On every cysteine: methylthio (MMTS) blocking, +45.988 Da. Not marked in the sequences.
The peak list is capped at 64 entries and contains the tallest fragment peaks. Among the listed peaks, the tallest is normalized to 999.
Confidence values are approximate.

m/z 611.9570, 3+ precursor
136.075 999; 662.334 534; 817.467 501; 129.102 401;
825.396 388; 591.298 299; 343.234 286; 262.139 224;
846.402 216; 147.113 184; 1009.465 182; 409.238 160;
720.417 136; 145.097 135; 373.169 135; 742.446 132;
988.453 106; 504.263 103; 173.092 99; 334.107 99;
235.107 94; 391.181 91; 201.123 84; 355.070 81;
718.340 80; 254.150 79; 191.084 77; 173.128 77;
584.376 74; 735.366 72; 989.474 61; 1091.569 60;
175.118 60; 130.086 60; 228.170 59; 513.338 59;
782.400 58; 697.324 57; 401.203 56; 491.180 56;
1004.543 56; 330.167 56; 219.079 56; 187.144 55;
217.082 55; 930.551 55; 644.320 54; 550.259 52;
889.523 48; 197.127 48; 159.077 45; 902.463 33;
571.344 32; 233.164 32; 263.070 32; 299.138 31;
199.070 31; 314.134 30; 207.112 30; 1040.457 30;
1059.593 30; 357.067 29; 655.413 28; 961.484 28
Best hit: VKLDM(ox)DQYYASLEDK (confidence 0.99)
Chemical formula: C80H124N18O29S | Monoisotopic mass: 1832.8502 Da | Error: -0.6 ppm | Backbone bonds with an ion: 10 of 14 | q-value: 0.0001 | Protein match: Midasin (MDN1, Q12019) | Species: Saccharomyces cerevisiae | Residues whose order the peaks leave open: V1-K2, L3-D6
Explained peaks: {"Y immonium": 136.075, "y6": 662.334, "y1-H2O": 129.102, "y7": 825.396, "y5": 591.298, "y2": 262.139, "b7": 846.402, "y1": 147.113, "b8": 1009.465, "y3-H2O": 373.169, "y8": 988.453, "y4": 504.263, "internal-YA": 235.107, "y3": 391.181, "internal-SL": 201.123, "b6": 718.340, "internal-SL-CO": 173.128, "y1-NH3": 130.086, "b2": 228.170, "b7-CH4SO": 782.400, "internal-ASLE": 401.203, "internal-LDM(ox)D": 491.180, "internal-SLE": 330.167, "y6-H2O": 644.320, "internal-AS": 159.077, "internal-DM(ox)": 263.070, "internal-YA-CO": 207.112}

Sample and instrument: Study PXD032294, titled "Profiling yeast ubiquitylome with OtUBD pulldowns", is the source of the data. The sample material stems from Saccharomyces cerevisiae. Protease for the digest: trypsin. Source instrument: Q Exactive.